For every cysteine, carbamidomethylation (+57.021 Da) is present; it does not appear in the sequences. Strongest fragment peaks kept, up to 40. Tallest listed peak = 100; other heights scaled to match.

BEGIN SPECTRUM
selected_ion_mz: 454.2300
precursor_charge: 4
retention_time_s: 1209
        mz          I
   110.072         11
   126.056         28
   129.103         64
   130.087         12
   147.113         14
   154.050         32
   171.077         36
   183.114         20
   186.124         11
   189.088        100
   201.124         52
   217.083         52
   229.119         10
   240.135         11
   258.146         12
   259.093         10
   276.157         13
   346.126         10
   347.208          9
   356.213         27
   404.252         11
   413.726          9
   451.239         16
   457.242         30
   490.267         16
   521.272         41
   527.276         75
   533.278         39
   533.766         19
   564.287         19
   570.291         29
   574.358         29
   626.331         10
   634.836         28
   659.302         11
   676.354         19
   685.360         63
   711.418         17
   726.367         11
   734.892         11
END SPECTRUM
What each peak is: 147.113 y1 +K, 276.157 y2 +E, 404.252 y3 +K, 574.358 y5 +GI, 711.418 y6 +H, 356.213 y6²⁺, 413.726 y7²⁺ +D, 634.836 y11²⁺, 685.360 y12²⁺ +T, 457.242 y12³⁺, 734.892 y13²⁺ +V, 490.267 y13³⁺, 533.278 y14³⁺ +E, 217.083 b2 +SE, 346.126 b3 +E, 129.103 y1-H2O, 130.087 y1-NH3, 258.146 y2-H2O, 347.208 y6-H2O²⁺, 533.766 y9-NH3²⁺, 676.354 y12-H2O²⁺, 189.088 a2, 183.114 internal VT-H2O, 186.124 internal GK, 201.124 internal VT, 229.119 internal EV, 259.093 internal EE, 110.072 imm(H)
Sequences that fit: {"SEEVTGKQEDHGIKEK": 0.99}
Modifications: none; Chemical formula: C75H124N22O30; Calculated monoisotopic mass: 1812.8854 Da; Mass error: +3.0 ppm; Backbone bonds with an ion: 10 of 15; Measured neutral mass: 1812.891 Da

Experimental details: The sample was sourced from Homo sapiens. The proteins underwent trypsin digestion. For these spectra the fragmentation method was HCD.